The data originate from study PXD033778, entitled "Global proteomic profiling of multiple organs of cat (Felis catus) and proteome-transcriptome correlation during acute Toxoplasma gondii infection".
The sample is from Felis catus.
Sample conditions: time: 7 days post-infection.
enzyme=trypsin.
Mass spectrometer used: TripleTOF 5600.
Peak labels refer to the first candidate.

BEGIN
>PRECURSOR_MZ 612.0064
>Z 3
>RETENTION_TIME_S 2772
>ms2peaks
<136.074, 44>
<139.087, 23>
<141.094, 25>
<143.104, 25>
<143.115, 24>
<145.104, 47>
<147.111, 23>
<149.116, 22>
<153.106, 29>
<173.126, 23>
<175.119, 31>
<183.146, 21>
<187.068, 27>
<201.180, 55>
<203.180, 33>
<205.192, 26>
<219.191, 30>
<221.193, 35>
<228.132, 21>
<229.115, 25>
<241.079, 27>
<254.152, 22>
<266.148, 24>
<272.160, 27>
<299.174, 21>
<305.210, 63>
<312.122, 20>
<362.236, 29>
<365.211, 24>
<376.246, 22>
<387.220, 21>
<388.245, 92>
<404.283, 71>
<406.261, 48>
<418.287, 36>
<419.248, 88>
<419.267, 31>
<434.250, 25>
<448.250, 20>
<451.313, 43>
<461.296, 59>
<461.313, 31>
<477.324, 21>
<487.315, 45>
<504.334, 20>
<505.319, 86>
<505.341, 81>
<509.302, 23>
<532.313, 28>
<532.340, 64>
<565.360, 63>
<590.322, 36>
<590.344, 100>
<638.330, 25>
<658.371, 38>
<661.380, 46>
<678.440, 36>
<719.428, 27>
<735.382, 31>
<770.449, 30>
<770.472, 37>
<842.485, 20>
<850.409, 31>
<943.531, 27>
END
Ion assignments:
ion	m/z
y1	175.119
y6	735.382
y7	850.409
b1	419.248
b2	532.340
y4-H2O++	229.115
cleaved tag	305.210
Match: [+304.2054]-NLPLELDFLNEGR
Estimated probability: 90%
Modifications: an iTRAQ 8-plex tag on the N-terminus
Elemental formula: C75[13C]7H132N21[15N]O25
Share of listed intensity explained: 14%
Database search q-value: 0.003
Protein's organism: Felis catus
Measured neutral mass: 1832.997 Da
Stretches of unproven order: P3-L6, F8-G12